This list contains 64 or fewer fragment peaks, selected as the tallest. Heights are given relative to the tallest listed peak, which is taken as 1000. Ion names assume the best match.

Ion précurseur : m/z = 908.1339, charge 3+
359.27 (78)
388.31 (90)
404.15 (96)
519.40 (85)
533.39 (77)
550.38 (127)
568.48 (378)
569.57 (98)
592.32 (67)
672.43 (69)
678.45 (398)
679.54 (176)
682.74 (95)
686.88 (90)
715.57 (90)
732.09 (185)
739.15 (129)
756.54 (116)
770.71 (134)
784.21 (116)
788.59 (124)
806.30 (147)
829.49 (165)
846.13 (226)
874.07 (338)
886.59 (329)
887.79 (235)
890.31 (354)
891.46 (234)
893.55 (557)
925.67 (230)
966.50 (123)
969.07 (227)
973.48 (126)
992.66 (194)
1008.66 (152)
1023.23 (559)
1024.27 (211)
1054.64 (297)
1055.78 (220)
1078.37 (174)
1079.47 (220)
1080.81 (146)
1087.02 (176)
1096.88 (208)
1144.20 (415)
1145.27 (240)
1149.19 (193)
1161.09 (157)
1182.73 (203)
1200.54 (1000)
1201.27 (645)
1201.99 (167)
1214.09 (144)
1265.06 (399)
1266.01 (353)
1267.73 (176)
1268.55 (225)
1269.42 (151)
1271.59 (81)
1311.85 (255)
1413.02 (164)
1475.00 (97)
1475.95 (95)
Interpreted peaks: b6 2+ 388.31, b4-NH3 533.39, b4 550.38, b9 2+ 568.48, y5 592.32, b5 678.45, b5 iso1 679.54, y17 3+ 682.74, y8 925.67, b16 2+ 992.66, a8 1008.66, y17 2+ 1023.23, y9 1054.64, y9 iso1 1055.78, y18-H2O 2+ 1078.37, y10 1182.73, y20 2+ 1200.54, y21 2+ 1265.06, y11 1311.85, y12 1475.00, y12 iso1 1475.95
First choice: [+57.0215]-HELLQPFNVLYEKEGEFVAQFK 0.70; or H[+57.0215]ELLQPFNVLYEKEGEFVAQFK 0.15
The peaks do not settle the modification site.
Neutral mass: 2721.380 Da

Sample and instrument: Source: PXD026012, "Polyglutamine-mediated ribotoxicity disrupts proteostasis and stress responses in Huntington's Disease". Organisms in this study: Homo sapiens and Mus musculus. Sample conditions: method: CID, ion trap MS/MS peak list (MaxQuant). The peptides come from proteins digested with trypsin. MS2 resolution: low (0.5 m/z tolerance).